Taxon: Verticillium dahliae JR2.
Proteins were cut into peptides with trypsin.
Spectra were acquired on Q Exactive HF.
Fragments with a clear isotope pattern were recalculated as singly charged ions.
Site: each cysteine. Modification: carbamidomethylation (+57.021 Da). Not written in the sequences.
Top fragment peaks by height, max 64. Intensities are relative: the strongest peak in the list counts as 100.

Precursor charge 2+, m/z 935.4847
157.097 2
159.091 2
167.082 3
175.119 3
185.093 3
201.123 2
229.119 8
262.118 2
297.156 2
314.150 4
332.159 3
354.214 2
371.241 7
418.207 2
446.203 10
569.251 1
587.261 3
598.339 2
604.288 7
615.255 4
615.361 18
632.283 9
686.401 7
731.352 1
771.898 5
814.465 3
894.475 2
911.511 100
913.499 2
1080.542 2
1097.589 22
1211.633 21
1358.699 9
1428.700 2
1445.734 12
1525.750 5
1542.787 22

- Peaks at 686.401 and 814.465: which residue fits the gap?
  The difference is 128.064, which corresponds to glutamine (Q), residue mass 128.059.

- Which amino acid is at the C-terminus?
  R, that is, arginine.

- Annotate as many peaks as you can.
  y1 +R (175.119), y3 +PV (371.241), y5 +PF (615.361), y6 +A (686.401), y7 +Q (814.465), y8 +P (911.511), y9 +W (1097.589), y10 +N (1211.633), y11 +F (1358.699), y12 +S (1445.734), y13 +P (1542.787), y13^2 (771.898), b2 +LD (229.119), y3-17 (354.214), y5-17 (598.339), y12-17 (1428.700), y13-17 (1525.750), a2 (201.123), int PS-28 (157.097), int PS-18 (167.082), int PS (185.093), int FN (262.118), int PQA (297.156), int PSF-18 (314.150), int PSF (332.159), int PSFN (446.203), int PSFNW (632.283), immonium W (159.091)

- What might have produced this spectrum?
  LDVPSFNWPQAPFPVR [very strong, 99%]

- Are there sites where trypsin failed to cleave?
  Zero missed sites.

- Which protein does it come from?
  4-aminobutyrate aminotransferase (BJF96_g9582, A0A2J8CPC2), residues 200 to 215.

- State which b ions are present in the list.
  b2.